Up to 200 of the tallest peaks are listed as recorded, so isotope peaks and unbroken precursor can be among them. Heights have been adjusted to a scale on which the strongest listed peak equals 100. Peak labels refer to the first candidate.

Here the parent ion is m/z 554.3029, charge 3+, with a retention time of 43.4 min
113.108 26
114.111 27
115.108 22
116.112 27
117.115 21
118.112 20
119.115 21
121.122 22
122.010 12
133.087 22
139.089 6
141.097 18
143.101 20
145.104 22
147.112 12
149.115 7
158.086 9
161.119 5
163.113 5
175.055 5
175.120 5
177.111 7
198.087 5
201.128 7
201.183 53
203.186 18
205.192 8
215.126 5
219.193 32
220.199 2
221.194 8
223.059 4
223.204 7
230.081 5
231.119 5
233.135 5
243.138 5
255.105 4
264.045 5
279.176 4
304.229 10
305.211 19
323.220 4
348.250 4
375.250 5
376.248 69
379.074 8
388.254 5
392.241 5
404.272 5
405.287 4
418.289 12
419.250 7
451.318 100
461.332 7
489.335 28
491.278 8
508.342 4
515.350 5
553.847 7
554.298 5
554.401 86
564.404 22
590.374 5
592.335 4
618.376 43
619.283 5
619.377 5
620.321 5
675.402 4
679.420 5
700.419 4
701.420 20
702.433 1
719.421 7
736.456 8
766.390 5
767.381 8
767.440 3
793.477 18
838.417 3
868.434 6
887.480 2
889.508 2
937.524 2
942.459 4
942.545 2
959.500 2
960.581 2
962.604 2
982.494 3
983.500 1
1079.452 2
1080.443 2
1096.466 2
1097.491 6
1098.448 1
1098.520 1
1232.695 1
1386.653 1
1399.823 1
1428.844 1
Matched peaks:
y1 451.318
y2 564.404
y3 679.420
y4 736.456
y5 793.477
y6 942.459
b1 376.248
b2 489.335
b3 618.376
b4 719.421
b5 868.434
b8 1097.491
b4-H2O 701.420
a1 348.250
a2 461.332
a3 590.374
parent^3 554.298
internal C(+45.99)GG 264.045
internal C(+45.99)GGD 379.074
cleaved tag 305.211
reporter 113.108
reporter 114.111
reporter 115.108
reporter 116.112
reporter 117.115
reporter 118.112
reporter 119.115
reporter 121.122
b3 iso1 619.377
Ranked matches: {"(+304.21)-ALETC(+45.99)GGDLK(+304.21)": "99%"}
Molecular formula: C56[13C]14H121N17[15N]2O22S2
Monoisotopic mass: 1659.8785 Da
Precursor mass error: +5.0 ppm
Intensity explained: 51%
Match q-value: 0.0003
Source protein: Elongation factor Ts, mitochondrial (TSFM, P43897)
Neutral mass: 1659.887 Da

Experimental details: This sample is of Homo sapiens origin. Digestion of the proteins employed trypsin. The spectra were recorded on TripleTOF 5600.